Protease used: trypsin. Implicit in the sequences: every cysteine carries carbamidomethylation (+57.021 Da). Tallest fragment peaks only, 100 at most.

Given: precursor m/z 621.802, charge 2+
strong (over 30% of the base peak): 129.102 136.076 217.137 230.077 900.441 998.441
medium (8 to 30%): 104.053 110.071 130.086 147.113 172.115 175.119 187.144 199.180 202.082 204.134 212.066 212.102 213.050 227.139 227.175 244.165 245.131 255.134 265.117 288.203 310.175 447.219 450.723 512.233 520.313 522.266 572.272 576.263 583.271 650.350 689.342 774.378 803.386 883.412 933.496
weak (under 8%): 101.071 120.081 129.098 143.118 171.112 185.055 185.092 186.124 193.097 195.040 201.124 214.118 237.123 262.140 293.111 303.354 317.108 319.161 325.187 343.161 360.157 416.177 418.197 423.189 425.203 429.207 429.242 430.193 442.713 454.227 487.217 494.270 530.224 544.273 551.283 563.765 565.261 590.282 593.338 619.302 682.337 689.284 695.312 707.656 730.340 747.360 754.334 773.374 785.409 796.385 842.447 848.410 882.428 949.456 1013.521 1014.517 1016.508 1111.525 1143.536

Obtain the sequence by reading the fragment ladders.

The precursor appears at m/z 621.802 with charge 2+; its neutral mass is 1241.589 Da.

The y series goes from the C-terminus, and its starting value is water plus a proton (19.018):
y1 147.113: +128.095 = K
y2 262.140: +115.027 = a gap consistent with D
y3 319.161: +57.021 = G
y4 447.219: +128.058 = Q
y5 576.263: +129.044 = E
y6 689.342: +113.079 = L/I
y7 803.386: +114.044 = N
y8 900.441: +97.055 = P
y9 1013.521: +113.080 = L/I
Step from the last y ion to MH+: 229.08 = perhaps D + N (order unknown)

From a start of one proton (1.007), the b ions read from the N-terminal end:
b2 230.077: +229.070 = perhaps D + N (order unknown)
b3 343.161: +113.084 = L/I
b 796.385: +453.224 = unidentified residues

What the steps support is {229.070}LPNLEQG{115.027}K; they leave the rest open. Mass does not tell L from I, so L stands for either.

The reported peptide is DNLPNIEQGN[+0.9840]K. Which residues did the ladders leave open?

DN accounts for the 229.070 gap (calc. 229.070).
N[+0.9840] accounts for the 115.027 gap (calc. 115.027).
The peptide's calculated mass is 1241.589 Da.

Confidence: 99%
Peak identities: 101.07 = immonium Q, 129.10 = y1-H2O, 130.09 = y1-NH3, 147.11 = y1, 202.08 = a2, 212.07 = b2-H2O, 213.05 = b2-NH3, 230.08 = b2, 262.14 = y2, 319.16 = y3, 325.19 = NLP internal, 343.16 = b3, 423.19 = b4-NH3, 429.21 = y4-H2O, 430.19 = y4-NH3, 447.22 = y4, 450.72 = y8++, 454.23 = PNIE internal, 576.26 = y5, 689.34 = y6, 796.39 = b7, 803.39 = y7, 882.43 = y8-H2O, 883.41 = y8-NH3, 900.44 = y8, 1013.52 = y9